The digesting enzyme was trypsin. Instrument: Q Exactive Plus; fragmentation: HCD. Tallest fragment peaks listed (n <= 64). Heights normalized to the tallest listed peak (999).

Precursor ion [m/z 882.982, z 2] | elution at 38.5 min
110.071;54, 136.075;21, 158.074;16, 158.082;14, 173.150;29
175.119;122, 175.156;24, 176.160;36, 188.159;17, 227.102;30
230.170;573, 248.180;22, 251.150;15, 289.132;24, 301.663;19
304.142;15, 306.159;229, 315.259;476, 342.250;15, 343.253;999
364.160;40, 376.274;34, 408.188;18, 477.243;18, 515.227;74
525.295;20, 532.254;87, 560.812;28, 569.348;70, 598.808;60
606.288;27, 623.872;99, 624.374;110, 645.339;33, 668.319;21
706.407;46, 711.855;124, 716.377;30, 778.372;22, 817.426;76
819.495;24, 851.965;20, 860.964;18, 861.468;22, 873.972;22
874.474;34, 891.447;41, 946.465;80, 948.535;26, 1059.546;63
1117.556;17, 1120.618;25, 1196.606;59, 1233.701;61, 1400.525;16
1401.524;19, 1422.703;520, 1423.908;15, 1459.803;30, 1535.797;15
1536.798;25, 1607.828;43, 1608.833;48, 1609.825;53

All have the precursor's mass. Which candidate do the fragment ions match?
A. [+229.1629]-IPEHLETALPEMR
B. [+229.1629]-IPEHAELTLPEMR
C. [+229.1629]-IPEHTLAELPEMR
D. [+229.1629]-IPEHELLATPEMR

[+229.1629]-IPEHLETALPEMR, labeled A. Matched b and y ions by option: 22 for A, 16 for B, 16 for C and 15 for D.

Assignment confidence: confident
Ion assignments:
175.119  y_1
306.159  y_2
532.254  y_4
645.339  y_5
716.377  y_6
817.426  y_7
946.465  y_8
1059.546  y_9
1196.606  y_10
598.808  y_10(2+)
1422.703  y_12
711.855  y_12(2+)
343.253  b_1
569.348  b_3
706.407  b_4
819.495  b_5
948.535  b_6
525.295  b_7(2+)
1120.618  b_8
560.812  b_8(2+)
1233.701  b_9
1459.803  b_11
289.132  y_2-NH3
515.227  y_4-NH3
315.259  a_1
873.972  prec-H2O(2+)
227.102  internal PE
251.150  internal HL
364.160  internal PEH
477.243  internal PEHL
606.288  internal PEHLE
110.071  immonium H
230.170  cleaved tag
874.474  prec-H2O(2+) M+1